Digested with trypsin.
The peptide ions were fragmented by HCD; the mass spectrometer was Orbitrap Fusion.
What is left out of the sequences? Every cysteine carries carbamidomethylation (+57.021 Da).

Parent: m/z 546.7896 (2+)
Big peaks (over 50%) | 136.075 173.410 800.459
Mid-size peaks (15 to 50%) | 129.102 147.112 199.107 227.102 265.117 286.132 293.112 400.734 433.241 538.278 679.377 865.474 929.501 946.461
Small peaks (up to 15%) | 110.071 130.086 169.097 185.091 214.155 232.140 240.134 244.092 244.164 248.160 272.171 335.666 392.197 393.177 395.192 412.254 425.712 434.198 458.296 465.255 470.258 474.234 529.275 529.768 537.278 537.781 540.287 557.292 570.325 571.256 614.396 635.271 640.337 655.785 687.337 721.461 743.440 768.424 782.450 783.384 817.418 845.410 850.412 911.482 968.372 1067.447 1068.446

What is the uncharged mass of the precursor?
Applying (m/z − 1.00728) × 2 yields 1091.565 Da.

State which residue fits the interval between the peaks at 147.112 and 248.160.
Subtraction gives 101.048, which matches the residue mass of threonine (T) (101.048).

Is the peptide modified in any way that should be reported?
No, none to report.

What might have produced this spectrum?
YEGERPLTK
Estimated confidence: very high

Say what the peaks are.
800.459 -> y7, 136.075 -> imm. Y, 265.117 -> a2, 929.501 -> y8, 293.112 -> b2, 129.102 -> y1-H2O, 147.112 -> y1, 946.461 -> b8, 538.278 -> parent-NH3++, 400.734 -> y7++, 248.160 -> y2, 130.086 -> y1-NH3, 465.255 -> y8++, 845.410 -> b7, 817.418 -> a7, 782.450 -> y7-H2O, 537.781 -> parent-H2O++, 458.296 -> y4, 614.396 -> y5, 635.271 -> b5, 743.440 -> y6, 911.482 -> y8-H2O

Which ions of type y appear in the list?
y1, y2, y4, y5, y6, y7 and y8.

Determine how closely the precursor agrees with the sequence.
By calculation the m/z is 546.7878, which means an error of +3.2 ppm.

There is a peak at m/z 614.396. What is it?
The m/z 614.396 peak is y5, meaning the last 5 residues (RPLTK), charge 1+.

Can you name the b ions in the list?
b2, b5, b7 and b8.